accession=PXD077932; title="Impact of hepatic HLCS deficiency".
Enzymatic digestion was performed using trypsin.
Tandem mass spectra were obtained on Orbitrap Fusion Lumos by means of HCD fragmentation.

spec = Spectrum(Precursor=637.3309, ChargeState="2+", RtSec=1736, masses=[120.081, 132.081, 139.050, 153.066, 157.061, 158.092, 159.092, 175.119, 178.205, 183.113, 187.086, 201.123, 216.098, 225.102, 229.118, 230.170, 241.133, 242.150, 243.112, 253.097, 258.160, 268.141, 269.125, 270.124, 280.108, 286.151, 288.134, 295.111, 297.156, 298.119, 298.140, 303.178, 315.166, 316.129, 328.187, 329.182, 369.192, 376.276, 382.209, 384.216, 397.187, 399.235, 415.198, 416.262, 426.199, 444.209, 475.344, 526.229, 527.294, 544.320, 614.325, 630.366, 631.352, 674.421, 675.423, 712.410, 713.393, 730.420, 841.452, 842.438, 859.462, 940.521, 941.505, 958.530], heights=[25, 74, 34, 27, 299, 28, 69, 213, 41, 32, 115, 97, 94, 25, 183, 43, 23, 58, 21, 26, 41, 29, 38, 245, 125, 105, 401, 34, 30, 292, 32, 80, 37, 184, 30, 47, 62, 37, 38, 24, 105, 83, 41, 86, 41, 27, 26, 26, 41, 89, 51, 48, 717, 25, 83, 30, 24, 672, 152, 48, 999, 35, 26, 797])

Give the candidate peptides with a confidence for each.
  EWVEVSQLQR (prob. 99%)

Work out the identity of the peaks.
158.09 -> y1-NH3+ | 159.09 -> imm(W) | 175.12 -> y1+ | 201.12 -> int. VE-CO | 216.10 -> int. SQ | 229.12 -> int. VE | 242.15 -> int. QL | 286.15 -> y2-NH3+ | 288.13 -> a2+ | 297.16 -> int. VSQ-H2O | 298.12 -> b2-H2O+ | 303.18 -> y2+ | 315.17 -> int. VSQ | 316.13 -> b2+ | 328.19 -> int. VEV | 329.18 -> int. SQL | 397.19 -> b3-H2O+ | 399.24 -> y3-NH3+ | 415.20 -> b3+ | 416.26 -> y3+ | 444.21 -> int. EVSQ | 526.23 -> b4-H2O+ | 527.29 -> y4-NH3+ | 544.32 -> y4+ | 614.33 -> y5-NH3+ | 631.35 -> y5+ | 712.41 -> y6-H2O+ | 713.39 -> y6-NH3+ | 730.42 -> y6+ | 841.45 -> y7-H2O+ | 842.44 -> y7-NH3+ | 859.46 -> y7+ | 940.52 -> y8-H2O+ | 941.51 -> y8-NH3+ | 958.53 -> y8+

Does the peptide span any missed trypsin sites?
Zero missed sites.

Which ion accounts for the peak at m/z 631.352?
At m/z 631.352 the ion is y5+, which denotes the last 5 residues (SQLQR), charge 1+.

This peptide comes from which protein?
7-alpha-hydroxycholest-4-en-3-one 12-alpha-hydroxylase (Cyp8b1, O88962), residues 224 to 233.

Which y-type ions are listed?
y1, y2, y3, y4, y5, y6, y7 and y8.